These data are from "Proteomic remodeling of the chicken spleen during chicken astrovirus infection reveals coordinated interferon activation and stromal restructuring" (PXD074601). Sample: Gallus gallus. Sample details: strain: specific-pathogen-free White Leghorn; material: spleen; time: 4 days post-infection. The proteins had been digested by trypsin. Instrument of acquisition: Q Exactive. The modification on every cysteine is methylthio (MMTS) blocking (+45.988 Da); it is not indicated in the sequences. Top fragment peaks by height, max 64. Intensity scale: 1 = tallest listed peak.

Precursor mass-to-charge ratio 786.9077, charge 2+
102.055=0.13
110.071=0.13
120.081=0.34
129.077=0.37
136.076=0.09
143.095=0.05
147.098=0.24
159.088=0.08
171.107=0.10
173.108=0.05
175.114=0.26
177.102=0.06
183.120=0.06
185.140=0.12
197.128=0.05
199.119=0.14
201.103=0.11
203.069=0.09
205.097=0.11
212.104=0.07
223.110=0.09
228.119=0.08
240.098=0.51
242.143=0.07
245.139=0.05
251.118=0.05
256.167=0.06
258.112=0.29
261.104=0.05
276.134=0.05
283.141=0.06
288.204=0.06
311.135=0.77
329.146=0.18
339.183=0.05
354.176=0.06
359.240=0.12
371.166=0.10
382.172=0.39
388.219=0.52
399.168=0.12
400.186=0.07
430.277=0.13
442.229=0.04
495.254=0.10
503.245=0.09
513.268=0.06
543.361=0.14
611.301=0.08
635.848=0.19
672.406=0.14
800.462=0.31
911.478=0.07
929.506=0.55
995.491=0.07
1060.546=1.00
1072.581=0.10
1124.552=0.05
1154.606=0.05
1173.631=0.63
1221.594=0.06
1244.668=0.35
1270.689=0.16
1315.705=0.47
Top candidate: EQAALMEQELAALR
Confidence: very strong
Other candidates: -
Modifications: none
Error: +2.0 ppm
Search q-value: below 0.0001
Neutral mass: 1571.801 Da
Order taken from the database: E1-Q2, L13-R14
Annotated peaks: y2 = 288.20, y3 = 359.24, y4 = 430.28, y5 = 543.36, y6 = 672.41, y7 = 800.46, y8 = 929.51, y9 = 1060.55, y10 = 1173.63, y11 = 1244.67, y12 = 1315.71, b2 = 258.11, b3 = 329.15, b4 = 400.19, b5 = 513.27, b2-H2O = 240.10, b3-H2O = 311.14, b4-H2O = 382.17, b5-H2O = 495.25, a1 = 102.06, AAL internal = 256.17, QELA internal = 442.23